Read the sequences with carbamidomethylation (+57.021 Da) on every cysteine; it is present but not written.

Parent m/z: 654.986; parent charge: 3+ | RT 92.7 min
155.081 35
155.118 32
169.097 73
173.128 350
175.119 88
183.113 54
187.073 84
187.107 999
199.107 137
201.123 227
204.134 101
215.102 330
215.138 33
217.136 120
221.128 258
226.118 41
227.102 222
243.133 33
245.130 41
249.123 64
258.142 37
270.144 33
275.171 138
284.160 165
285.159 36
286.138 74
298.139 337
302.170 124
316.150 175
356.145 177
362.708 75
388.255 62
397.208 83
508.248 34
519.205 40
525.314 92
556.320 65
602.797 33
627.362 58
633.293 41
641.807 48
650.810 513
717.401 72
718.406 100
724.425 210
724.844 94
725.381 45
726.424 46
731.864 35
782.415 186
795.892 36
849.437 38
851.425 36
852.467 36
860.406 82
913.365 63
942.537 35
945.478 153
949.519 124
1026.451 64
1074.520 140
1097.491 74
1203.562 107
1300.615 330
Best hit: DVTVTFPEEYGAEHLAGK (99%)
Modified residues: none
Theoretical neutral mass: 1961.9371 Da
Intensity explained: 72%
Bonds covered: 11 of 17
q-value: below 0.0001
Neutral mass: 1961.936 Da
Stretches of unproven order: D1-V2, V4-F6, G11-E13, G17-K18
Explained peaks:
- a2, 187.107
- y12^2+, 650.810
- internal-VT-CO, 173.128
- b3-H2O, 298.139
- y12, 1300.615
- b2, 215.102
- internal-TF-CO, 221.128
- internal-VT, 201.123
- internal-PE, 227.102
- y8, 782.415
- internal-PEE, 356.145
- b3, 316.150
- internal-TVT-H2O, 284.160
- y9, 945.478
- y10, 1074.520
- y3, 275.171
- internal-PE-CO, 199.107
- internal-TVT, 302.170
- y11, 1203.562
- y2, 204.134
- y5, 525.314
- b4-H2O, 397.208
- internal-TF, 249.123
- y4, 388.255
- internal-VT-H2O, 183.113
- y12-H2O^2+, 641.807
- internal-FP, 245.130
- internal-PEEY, 519.205
- y3-NH3, 258.142

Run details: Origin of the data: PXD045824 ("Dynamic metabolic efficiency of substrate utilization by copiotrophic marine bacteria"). Organisms in this study: Alteromonas macleodii and Ruegeria pomeroyi DSS-3. Experimental condition: strain: DSS-3; material: cells; medium: acetate. Proteins were cut into peptides with trypsin. Data acquired on Orbitrap Fusion.